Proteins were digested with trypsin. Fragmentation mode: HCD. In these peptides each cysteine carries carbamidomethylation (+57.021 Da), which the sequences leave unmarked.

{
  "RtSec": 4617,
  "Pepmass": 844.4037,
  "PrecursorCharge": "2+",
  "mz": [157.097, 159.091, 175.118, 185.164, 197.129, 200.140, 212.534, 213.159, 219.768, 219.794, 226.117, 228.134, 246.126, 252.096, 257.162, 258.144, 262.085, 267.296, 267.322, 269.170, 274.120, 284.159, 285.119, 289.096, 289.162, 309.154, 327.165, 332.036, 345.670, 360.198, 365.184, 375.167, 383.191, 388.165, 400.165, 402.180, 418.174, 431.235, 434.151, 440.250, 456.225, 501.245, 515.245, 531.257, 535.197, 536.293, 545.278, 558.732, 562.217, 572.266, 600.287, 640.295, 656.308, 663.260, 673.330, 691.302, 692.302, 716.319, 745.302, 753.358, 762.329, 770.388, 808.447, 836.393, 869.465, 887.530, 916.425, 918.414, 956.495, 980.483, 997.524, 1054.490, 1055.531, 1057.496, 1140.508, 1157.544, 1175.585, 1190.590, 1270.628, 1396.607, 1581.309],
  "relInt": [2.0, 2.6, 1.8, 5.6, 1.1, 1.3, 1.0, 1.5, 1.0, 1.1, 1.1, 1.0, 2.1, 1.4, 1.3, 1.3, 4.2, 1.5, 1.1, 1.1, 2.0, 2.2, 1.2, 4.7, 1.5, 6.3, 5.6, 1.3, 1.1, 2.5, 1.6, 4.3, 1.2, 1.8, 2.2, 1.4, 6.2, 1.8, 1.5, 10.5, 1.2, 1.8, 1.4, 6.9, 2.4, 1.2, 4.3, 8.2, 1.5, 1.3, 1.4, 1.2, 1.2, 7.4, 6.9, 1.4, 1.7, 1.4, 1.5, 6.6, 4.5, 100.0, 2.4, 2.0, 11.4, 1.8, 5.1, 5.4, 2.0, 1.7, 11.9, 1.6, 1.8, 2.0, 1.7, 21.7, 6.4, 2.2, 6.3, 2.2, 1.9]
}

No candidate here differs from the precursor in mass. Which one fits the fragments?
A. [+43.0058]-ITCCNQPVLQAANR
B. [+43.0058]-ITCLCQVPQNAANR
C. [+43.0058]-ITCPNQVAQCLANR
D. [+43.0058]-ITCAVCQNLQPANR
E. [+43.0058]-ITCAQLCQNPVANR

Answer: B
The matched b and y ions number 8 for A, 15 for B, 7 for C, 7 for D and 7 for E.

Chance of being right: 0.99
Fragment ions: 770.388 (y7) | 1157.544 (y10) | 997.524 (y9) | 531.257 (b4) | 673.330 (y6) | 753.358 (y7-NH3) | 1270.628 (y11) | 418.174 (b3) | 918.414 (b7) | 289.096 (internal CQ) | 545.278 (y5) | 375.167 (internal TCL) | 262.085 (internal TC) | 360.198 (y3) | 535.197 (internal TCLC) | 400.165 (b3-H2O) | 246.126 (internal CL-CO) | 274.120 (internal CL) | 157.097 (b1) | 388.165 (internal CQV) | 431.235 (y4) | 175.118 (y1) | 501.245 (internal LCQV) | 980.483 (y9-NH3) | 1140.508 (y10-NH3) | 434.151 (internal CLC) | 289.162 (y2) | 402.180 (internal LCQ) | 200.140 (internal QV-CO) | 258.144 (b2) | 656.308 (y6-NH3) | 197.129 (internal VP) | 226.117 (internal PQ) | 228.134 (internal QV)